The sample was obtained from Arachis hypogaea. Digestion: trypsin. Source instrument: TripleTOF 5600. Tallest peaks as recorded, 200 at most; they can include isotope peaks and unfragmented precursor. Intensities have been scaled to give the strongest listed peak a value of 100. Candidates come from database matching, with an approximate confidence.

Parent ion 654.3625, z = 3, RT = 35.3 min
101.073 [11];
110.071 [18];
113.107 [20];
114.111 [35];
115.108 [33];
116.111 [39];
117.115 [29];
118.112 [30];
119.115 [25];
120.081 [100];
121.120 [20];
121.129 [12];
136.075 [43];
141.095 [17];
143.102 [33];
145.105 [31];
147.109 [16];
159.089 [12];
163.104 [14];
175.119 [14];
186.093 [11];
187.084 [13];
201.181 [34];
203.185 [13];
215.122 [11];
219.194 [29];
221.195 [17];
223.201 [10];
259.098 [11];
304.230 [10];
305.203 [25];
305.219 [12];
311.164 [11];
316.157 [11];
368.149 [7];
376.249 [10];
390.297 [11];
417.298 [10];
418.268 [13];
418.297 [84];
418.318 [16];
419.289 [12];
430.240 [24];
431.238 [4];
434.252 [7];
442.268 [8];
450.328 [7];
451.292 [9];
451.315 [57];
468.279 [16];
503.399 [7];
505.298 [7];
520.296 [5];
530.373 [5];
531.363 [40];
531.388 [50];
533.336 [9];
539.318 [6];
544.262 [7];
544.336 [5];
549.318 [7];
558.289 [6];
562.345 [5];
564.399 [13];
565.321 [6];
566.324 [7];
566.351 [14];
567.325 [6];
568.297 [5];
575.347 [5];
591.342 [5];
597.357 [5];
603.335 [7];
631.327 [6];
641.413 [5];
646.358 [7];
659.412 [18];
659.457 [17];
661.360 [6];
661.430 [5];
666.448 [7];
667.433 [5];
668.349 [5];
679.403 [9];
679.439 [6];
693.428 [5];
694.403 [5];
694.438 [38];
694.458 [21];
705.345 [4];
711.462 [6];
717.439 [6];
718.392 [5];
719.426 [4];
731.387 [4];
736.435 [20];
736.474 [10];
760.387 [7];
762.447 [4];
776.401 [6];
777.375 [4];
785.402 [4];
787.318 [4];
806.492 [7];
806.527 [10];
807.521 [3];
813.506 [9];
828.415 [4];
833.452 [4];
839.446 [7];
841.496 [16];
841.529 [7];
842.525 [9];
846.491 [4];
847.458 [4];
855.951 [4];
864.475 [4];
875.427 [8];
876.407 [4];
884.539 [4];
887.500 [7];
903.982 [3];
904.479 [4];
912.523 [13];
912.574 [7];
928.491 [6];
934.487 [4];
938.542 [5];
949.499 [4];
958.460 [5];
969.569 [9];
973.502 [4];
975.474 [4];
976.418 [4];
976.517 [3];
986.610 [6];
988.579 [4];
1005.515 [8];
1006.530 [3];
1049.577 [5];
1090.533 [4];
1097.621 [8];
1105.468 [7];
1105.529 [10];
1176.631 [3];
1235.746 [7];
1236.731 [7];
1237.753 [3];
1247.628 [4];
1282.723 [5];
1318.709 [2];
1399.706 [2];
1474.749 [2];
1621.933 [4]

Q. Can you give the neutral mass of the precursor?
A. Computed: 1960.066 Da. Method: (m/z − 1.00728) × 3.

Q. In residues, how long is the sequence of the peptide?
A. The peptide has 12 residues.

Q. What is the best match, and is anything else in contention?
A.
#1 (+304.21)-LIYFAGQQGLDK(+304.21) [confident, 99%]

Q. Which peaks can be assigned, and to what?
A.
  418.297 b1
  451.315 y1
  531.388 b2
  136.075 Y immonium
  116.111 reporter ion
  694.438 b3
  114.111 reporter ion
  115.108 reporter ion
  118.112 reporter ion
  117.115 reporter ion
  119.115 reporter ion
  121.120 reporter ion
  113.107 reporter ion
  736.435 y4
  566.351 y2
  305.219 whole tag
  101.073 Q immonium
  390.297 a1
  969.569 b6
  1097.621 b7
  841.529 b4
  912.574 b5
  666.448 a3
  549.318 y2-NH3
  503.399 a2
  679.439 y3
  661.430 y3-H2O
  1282.723 b9
  1049.577 y7
  847.458 y5-NH3
  846.491 y5-H2O
  719.426 y4-NH3

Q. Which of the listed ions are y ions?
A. y1, y2, y3, y4 and y7.

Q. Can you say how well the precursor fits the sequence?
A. The expected m/z is 654.3821, making the error -29.9 ppm.